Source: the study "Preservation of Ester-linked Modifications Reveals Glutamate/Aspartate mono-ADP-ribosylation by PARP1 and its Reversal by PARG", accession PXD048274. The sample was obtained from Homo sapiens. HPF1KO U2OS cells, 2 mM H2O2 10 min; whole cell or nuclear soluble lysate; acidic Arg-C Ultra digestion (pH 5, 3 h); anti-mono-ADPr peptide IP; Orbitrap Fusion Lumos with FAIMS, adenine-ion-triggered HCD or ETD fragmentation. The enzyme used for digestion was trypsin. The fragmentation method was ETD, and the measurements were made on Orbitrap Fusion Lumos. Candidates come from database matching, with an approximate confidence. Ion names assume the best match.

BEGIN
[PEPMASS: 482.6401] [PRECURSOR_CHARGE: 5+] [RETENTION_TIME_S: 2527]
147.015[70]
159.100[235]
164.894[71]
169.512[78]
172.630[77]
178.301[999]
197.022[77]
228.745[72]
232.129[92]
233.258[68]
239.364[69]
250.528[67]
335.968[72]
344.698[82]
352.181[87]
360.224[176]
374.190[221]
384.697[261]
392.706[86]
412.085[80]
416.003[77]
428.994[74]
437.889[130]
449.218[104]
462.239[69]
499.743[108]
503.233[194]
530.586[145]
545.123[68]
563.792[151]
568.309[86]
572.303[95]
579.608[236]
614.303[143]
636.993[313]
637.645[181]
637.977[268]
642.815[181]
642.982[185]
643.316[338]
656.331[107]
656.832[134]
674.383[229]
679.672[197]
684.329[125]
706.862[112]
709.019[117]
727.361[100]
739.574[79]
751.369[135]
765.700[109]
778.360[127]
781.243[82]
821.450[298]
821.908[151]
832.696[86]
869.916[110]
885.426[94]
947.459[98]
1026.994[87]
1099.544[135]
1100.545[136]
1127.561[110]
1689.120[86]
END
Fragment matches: z1 = 159.10 | c2 = 232.13 | c3 = 360.22 | z3 = 374.19 | z6 2+ = 384.70 | z11 3+ = 437.89 | z7 2+ = 449.22 | z8 2+ = 499.74 | z4 = 503.23 | z13 3+ = 530.59 | z9 2+ = 563.79 | z14 3+ = 579.61 | c11 2+ = 614.30 | c12 2+ = 642.82 | z11 2+ = 656.33 | z11 2+ isotope = 656.83 | c7 = 674.38 | c18 3+ = 679.67 | z18 3+ = 684.33 | c13 2+ = 706.86 | c20 3+ = 751.37 | c8 = 821.45 | c15 2+ = 821.91 | c10 = 1099.54 | c10 isotope = 1100.55
Candidate: VDKSAVGFDYQGKTEKHESQR (confidence 99%)
Modified residues: none
Precursor mass error: -3.3 ppm
Explained intensity: 45%
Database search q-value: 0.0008
Neutral mass: 2408.164 Da
Residues the ladder does not order: V1-D2, S4-G7, D9-Y10, K16-H17, S19-Q20